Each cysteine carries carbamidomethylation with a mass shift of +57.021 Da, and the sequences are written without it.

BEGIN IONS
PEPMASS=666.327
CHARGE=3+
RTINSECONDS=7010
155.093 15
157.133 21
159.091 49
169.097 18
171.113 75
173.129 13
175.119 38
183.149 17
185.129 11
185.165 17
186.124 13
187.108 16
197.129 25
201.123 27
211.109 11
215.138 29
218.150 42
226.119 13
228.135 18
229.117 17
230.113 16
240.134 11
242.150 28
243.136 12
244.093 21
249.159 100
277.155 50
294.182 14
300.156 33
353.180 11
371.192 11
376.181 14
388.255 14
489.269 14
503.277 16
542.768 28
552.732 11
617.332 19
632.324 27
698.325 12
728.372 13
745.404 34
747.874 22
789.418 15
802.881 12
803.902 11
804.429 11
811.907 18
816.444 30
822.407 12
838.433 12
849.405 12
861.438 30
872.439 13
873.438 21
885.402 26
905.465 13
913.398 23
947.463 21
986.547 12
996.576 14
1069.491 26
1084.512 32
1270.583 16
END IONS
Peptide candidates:
1. AVEIQWWHAMQGALNDK [99%]
Matched intensity: 27%; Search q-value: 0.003; Protein: sn-glycerol-3-phosphate-binding periplasmic protein UgpB (ugpB, Q1LLP2); Protein positions: 25-41; Organism: Cupriavidus metallidurans; Measured neutral mass: 1995.959 Da; Residues whose order the peaks leave open: A1-V2, I4-W6, A9-Q11, G12-A13, N15-K17
Fragment assignments: 159.09 -> W immonium; 171.11 -> b2; 242.15 -> internal-GAL; 300.16 -> b3; 353.18 -> internal-EIQ-H2O; 371.19 -> internal-EIQ; 376.18 -> y3; 489.27 -> y4; 542.77 -> y10++; 617.33 -> y6; 802.88 -> b14-NH3++; 849.41 -> y14++; 947.46 -> y9; 1084.51 -> y10; 1270.58 -> y11

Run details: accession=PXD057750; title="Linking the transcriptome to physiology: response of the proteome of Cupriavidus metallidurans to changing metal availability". Taxonomy: Cupriavidus metallidurans CH34. Conditions of this sample: medium: Tris-buffered mineral salt medium with sodium gluconate. Digested with trypsin. Acquisition: HCD on Orbitrap Exploris 480.